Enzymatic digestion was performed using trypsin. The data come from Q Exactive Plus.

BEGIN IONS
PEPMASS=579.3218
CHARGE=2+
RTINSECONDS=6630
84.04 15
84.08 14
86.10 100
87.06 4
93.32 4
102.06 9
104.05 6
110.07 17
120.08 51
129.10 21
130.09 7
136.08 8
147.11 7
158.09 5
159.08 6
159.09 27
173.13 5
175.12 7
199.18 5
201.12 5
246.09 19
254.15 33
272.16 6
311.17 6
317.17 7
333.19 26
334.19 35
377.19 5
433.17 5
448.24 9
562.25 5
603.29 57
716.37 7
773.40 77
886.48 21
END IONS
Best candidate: ASLIGIPEAMR - very strong
Mods: none; Explained intensity: 57%; Bond coverage: 7 of 10; Protein: Proliferation-associated protein 2g4, putative (PBANKA_1016300, A0A509AKT4); Protein positions: 283-293; Protein's organism: Plasmodium berghei
Annotation: immonium E-18 (84.04), immonium L/I (86.10), immonium E (102.06), immonium M (104.05), y1-17 (158.09), b2 (159.08), internal SL-28 (173.13), y1 (175.12), internal SL (201.12), b3-18 (254.15), b3 (272.16), y3 (377.19), y5 (603.29), y6 (716.37), y7 (773.40), y8 (886.48)